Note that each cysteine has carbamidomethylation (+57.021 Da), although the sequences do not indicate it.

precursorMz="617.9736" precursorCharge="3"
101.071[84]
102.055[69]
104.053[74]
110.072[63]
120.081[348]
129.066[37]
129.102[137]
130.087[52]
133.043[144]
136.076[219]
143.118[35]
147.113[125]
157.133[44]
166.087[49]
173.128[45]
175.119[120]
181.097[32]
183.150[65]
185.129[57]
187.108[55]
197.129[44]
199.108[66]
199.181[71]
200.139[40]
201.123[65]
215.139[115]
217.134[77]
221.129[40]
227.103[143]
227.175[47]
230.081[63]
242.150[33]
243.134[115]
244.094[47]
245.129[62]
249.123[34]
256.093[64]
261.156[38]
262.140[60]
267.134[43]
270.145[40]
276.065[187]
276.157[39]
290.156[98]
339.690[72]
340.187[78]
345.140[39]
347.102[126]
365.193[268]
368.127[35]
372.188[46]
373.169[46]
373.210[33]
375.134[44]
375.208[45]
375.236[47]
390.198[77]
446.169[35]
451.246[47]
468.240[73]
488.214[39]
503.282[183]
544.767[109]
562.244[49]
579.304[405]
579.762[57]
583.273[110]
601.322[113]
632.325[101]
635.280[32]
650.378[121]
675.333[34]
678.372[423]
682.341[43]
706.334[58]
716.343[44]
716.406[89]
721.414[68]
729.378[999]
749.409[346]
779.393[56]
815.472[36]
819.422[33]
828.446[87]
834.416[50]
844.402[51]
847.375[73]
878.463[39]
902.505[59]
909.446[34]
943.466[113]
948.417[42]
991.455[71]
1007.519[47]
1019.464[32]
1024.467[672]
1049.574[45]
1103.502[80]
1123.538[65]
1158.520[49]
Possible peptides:
  RFFQVACDVPELQDK (prob. 99%)
Mods: only the fixed ones
Precursor mass error: +0.2 ppm
Intensity explained: 65%
Backbone bonds with an ion: 12 of 14
Protein: Ras GTPase-activating-like protein IQGAP1 (Iqgap1, Q9JKF1)
Position in protein: 1264-1278
Measured neutral mass: 1850.899 Da
Marked peaks:
| m/z | ion |
|---|---|
| 101.071 | imm Q |
| 102.055 | imm E |
| 120.081 | imm F |
| 129.102 | y1-H2O |
| 130.087 | y1-NH3 |
| 133.043 | imm C(cam) |
| 147.113 | y1 |
| 197.129 | int VP |
| 199.108 | int PE-CO |
| 227.103 | int PE |
| 242.150 | int LQ |
| 244.094 | int QD |
| 262.140 | y2 |
| 276.065 | int CD |
| 290.156 | b4++ |
| 339.690 | b5++ |
| 340.187 | int PEL |
| 347.102 | int ACD |
| 365.193 | y6++ |
| 372.188 | y3-H2O |
| 373.169 | y3-NH3 |
| 375.134 | int CDV |
| 375.208 | b6++ |
| 390.198 | y3 |
| 446.169 | int VACD |
| 451.246 | b3 |
| 503.282 | y4 |
| 579.304 | b4 |
| 583.273 | int PELQD |
| 632.325 | y5 |
| 650.378 | a5 |
| 678.372 | b5 |
| 721.414 | a6 |
| 729.378 | y6 |
| 749.409 | b6 |
| 828.446 | y7 |
| 844.402 | b14-H2O++ |
| 909.446 | b7 |
| 943.466 | y8 |
| 1024.467 | b8 |
| 1103.502 | y9 |
| 1123.538 | b9 |
Likely also present: EITENLMATGDLDQDGK [z=3] - b2 243.134, y5 562.244, y6 675.333, y8 847.375, y10 1019.464

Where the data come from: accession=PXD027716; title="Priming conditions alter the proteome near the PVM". The sample analysed here came from Mus musculus. The sample: strain: T. gondii ME49 expressing GFP and luciferase; material: bone marrow-derived dendritic cells; treatment: Toxoplasma gondii infection; time: 2 h post-infection. Cleavage enzyme: trypsin. Spectra from Q Exactive HF, fragmentation method HCD.